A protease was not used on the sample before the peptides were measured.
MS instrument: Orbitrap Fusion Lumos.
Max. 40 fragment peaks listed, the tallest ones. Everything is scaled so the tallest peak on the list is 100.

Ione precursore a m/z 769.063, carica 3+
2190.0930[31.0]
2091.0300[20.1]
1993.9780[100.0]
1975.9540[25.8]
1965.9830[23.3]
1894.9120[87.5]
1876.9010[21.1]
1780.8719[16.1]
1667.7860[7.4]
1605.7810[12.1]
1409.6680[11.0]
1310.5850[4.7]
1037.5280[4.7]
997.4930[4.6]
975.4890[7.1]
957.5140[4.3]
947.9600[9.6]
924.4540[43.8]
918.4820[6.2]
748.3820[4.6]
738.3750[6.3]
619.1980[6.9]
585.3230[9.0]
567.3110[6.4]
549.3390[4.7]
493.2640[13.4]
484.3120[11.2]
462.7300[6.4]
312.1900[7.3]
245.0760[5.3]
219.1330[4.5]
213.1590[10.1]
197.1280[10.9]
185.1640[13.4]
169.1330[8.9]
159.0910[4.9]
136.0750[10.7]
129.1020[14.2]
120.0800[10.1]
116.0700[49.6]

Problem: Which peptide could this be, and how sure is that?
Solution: {"EDVKIYLDENYERINVPVP": "99%"}

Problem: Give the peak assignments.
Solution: 116.0700 is y1, 312.1900 is y3, 245.0760 is b2, 585.3230 is b5, 748.3820 is b6, 1667.7860 is b13, 1780.8719 is b14, 1894.9120 is b15, 947.9600 is b15²⁺, 1993.9780 is b16, 997.4930 is b16²⁺, 2091.0300 is b17, 2190.0930 is b18, 197.1280 is y2-H2O, 567.3110 is b5-H2O, 1876.9010 is b15-H2O, 1975.9540 is b16-H2O, 1965.9830 is a16, 136.0750 is immonium Y